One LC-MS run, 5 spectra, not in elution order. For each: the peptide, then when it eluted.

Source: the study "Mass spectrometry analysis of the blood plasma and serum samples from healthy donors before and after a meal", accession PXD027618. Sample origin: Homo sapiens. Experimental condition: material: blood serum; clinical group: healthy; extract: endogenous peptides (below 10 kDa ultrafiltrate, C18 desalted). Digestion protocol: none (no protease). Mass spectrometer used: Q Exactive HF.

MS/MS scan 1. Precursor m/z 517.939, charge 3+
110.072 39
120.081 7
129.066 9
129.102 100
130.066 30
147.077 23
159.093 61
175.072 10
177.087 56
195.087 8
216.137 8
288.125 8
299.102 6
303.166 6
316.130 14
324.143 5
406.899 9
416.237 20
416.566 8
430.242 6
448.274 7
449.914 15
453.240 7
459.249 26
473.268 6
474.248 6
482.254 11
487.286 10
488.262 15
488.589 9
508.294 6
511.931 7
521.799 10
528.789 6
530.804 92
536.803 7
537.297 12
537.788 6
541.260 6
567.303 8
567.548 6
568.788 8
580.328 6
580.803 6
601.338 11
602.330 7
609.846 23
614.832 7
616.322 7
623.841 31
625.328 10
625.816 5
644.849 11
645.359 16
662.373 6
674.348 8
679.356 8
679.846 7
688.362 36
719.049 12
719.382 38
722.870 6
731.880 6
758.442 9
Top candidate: SSKITHRIHWESA 99%
Identified fragments: 177.087 -> y2 | 568.788 -> y9++ | 625.328 -> y10++ | 175.072 -> b2 | 303.166 -> b3 | 530.804 -> b9++ | 623.841 -> b10++ | 688.362 -> b11++ | 731.880 -> b12++ | 288.125 -> y3-H2O | 616.322 -> y10-H2O++ | 521.799 -> b9-H2O++ | 614.832 -> b10-H2O++ | 679.356 -> b11-H2O++ | 679.846 -> b11-NH3++ | 722.870 -> b12-H2O++ | 147.077 -> a2 | 511.931 -> precursor-H2O+++ | 216.137 -> int SK | 316.130 -> int WE | 324.143 -> int HW | 508.294 -> int ITHR | 110.072 -> H immonium | 159.093 -> W immonium
Elution time: 19.2 minutes

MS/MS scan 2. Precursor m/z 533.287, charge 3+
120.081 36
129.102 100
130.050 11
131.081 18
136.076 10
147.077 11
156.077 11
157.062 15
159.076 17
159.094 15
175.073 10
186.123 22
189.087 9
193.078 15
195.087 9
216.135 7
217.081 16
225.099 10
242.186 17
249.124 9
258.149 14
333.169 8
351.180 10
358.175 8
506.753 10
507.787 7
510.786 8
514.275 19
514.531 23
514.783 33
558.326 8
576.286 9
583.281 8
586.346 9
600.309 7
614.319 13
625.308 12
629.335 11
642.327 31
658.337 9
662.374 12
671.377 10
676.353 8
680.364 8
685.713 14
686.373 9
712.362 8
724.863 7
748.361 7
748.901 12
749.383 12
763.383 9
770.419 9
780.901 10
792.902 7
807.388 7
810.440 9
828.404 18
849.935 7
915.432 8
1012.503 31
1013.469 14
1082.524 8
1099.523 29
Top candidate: TGVIKSPSWQRPNQ 99%
Identified fragments: 147.077 -> y1 | 358.175 -> y3 | 514.275 -> y4 | 642.327 -> y5 | 828.404 -> y6 | 915.432 -> y7 | 1012.503 -> y8 | 506.753 -> y8++ | 1099.523 -> y9 | 614.319 -> y10++ | 748.901 -> y13++ | 159.076 -> b2 | 258.149 -> b3 | 586.346 -> b6 | 770.419 -> b8 | 130.050 -> y1-NH3 | 249.124 -> y4-NH3++ | 625.308 -> y5-NH3 | 1082.524 -> y9-NH3 | 131.081 -> a2 | 159.094 -> W immonium
Elution time: 23.4 minutes

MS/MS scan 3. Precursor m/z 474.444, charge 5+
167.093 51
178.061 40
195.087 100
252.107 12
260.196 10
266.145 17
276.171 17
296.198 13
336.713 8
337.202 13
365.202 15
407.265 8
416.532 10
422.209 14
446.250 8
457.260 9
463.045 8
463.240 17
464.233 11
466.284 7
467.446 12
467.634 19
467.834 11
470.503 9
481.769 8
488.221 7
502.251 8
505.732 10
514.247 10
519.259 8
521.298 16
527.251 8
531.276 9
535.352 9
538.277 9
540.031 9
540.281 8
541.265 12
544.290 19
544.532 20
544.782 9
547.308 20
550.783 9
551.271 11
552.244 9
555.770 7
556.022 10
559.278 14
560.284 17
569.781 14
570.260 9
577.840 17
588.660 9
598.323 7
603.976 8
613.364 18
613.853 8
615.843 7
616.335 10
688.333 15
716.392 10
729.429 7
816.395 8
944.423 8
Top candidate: GHGLGHGHEQQHGLGHGHKFKL 99%
Identified fragments: 260.196 -> y2 | 407.265 -> y3 | 535.352 -> y4 | 336.713 -> y5++ | 729.429 -> y6 | 547.308 -> y10++ | 615.843 -> y11++ | 603.976 -> y16+++ | 463.045 -> y21^5 | 195.087 -> b2 | 252.107 -> b3 | 365.202 -> b4 | 422.209 -> b5 | 559.278 -> b6 | 505.732 -> b10++ | 569.781 -> b11++ | 541.265 -> b6-H2O | 167.093 -> a2 | 337.202 -> a4 | 531.276 -> a6 | 463.240 -> y21^5 iso1 | 616.335 -> y11++ iso1
Elution time: 19.8 minutes

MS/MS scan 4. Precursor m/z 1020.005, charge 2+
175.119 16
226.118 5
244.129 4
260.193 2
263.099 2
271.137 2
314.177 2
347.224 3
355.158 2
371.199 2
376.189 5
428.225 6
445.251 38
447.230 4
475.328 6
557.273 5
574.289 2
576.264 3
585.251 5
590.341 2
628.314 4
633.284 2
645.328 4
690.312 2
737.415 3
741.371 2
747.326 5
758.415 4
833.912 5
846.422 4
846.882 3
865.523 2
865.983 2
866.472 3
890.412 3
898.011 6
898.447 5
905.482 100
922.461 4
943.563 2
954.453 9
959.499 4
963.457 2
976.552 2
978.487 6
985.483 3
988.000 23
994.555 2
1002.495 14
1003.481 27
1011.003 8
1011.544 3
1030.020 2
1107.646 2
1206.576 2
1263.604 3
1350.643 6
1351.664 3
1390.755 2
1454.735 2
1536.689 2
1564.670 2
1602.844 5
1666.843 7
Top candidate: [Acetyl]-SDKPDM[Oxidation]AEIEKFDKSKL 99%
Identified fragments: 260.193 -> y2 | 347.224 -> y3 | 475.328 -> y4 | 590.341 -> y5 | 737.415 -> y6 | 865.523 -> y7 | 994.555 -> y8 | 1107.646 -> y9 | 1454.735 -> y12 | 1666.843 -> y14 | 833.912 -> y14++ | 585.251 -> b5 | 1564.670 -> b13 | 846.882 -> b14++ | 890.412 -> b15++ | 954.453 -> b16++ | 976.552 -> y8-H2O | 1390.755 -> y12-CH4SO | 1602.844 -> y14-CH4SO | 355.158 -> b3-H2O | 1536.689 -> a13 | 988.000 -> precursor-CH4SO++ | 1011.003 -> precursor-H2O++
Elution time: 28.1 minutes

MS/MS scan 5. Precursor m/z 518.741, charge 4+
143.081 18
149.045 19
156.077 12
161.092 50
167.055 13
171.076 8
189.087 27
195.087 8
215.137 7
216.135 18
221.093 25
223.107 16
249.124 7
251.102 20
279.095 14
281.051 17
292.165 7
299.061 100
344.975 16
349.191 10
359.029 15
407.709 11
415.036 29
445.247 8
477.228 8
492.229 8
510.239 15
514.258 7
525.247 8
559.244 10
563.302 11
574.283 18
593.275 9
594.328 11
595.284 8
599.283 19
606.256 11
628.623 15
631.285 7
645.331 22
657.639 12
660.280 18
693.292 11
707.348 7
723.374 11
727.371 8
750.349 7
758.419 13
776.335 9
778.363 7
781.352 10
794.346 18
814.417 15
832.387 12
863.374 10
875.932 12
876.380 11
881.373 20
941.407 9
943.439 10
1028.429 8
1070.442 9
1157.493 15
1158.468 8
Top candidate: TSYNRGDSTFESKSYKMA 99%
Identified fragments: 221.093 -> y2 | 349.191 -> y3 | 599.283 -> y5 | 727.371 -> y6 | 814.417 -> y7 | 407.709 -> y7++ | 943.439 -> y8 | 574.283 -> y15+++ | 628.623 -> y16+++ | 657.639 -> y17+++ | 189.087 -> b2 | 794.346 -> b7 | 881.373 -> b8 | 631.285 -> y11-NH3++ | 171.076 -> b2-H2O | 776.335 -> b7-H2O | 863.374 -> b8-H2O | 161.092 -> a2 | 514.258 -> precursor-H2O++++ | 510.239 -> int SYKM
Elution time: 22.4 minutes